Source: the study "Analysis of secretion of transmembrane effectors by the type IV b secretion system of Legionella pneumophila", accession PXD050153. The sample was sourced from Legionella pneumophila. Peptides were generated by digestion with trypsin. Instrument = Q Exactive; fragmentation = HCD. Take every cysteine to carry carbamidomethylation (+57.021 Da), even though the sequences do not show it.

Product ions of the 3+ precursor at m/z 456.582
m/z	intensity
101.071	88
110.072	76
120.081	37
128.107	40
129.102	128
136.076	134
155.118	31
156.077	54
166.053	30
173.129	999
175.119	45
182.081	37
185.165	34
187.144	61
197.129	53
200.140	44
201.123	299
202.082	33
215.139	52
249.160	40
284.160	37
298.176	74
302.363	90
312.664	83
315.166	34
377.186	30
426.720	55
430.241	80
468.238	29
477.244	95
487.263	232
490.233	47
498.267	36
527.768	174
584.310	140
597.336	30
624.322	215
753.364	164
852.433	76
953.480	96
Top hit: TVITTVEHGPASR (99%)
Molecular formula: C58H98N18O20; Monoisotopic mass: 1366.7205 Da; Bond coverage: 9 of 12; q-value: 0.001; Species: Legionella pneumophila; Precursor neutral mass: 1366.724 Da; Order taken from the database: T1-V2, P10-S12
Fragment matches: a2 173.129 | b2 201.123 | y5 487.263 | y6 624.322 | y10++ 527.768 | y7 753.364 | y11++ 584.310 | y9 953.480 | y9++ 477.244 | y6++ 312.664 | y4 430.241 | y8 852.433 | imm(H) 110.072 | internal IT-CO 187.144 | y8++ 426.720 | internal IT-H2O 197.129 | internal IT 215.139 | y1 175.119 | y7++ 377.186 | y9-H2O++ 468.238